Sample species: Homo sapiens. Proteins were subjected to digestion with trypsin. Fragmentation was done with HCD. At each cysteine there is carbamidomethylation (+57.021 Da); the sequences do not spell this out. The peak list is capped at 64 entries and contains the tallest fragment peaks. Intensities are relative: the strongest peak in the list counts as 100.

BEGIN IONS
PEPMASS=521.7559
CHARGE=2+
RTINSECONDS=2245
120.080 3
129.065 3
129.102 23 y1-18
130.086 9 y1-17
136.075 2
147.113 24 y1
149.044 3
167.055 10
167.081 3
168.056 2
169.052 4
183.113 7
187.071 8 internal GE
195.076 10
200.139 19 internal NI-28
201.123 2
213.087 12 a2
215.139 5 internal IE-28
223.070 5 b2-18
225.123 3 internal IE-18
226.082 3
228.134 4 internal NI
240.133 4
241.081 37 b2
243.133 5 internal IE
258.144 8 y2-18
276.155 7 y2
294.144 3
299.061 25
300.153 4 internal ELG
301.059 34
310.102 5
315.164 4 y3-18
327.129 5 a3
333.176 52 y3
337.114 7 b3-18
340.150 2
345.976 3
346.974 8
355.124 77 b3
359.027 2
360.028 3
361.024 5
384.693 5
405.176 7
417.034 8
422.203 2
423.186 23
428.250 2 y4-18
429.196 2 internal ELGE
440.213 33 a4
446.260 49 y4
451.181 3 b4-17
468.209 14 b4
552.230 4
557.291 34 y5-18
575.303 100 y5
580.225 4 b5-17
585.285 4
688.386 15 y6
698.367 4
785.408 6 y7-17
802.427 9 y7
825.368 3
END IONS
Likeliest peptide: [Gln->pyro-Glu]-QENIELGEK [99%]
Modified residues: cyclisation to pyroglutamate on the N-terminus
Molecular formula: C44H71N11O18
Bond coverage: 7 of 8
From protein: Gamma-taxilin (TXLNG, Q9NUQ3)
Protein's organism: Homo sapiens
Order not fixed by the main ion series: Q1-E2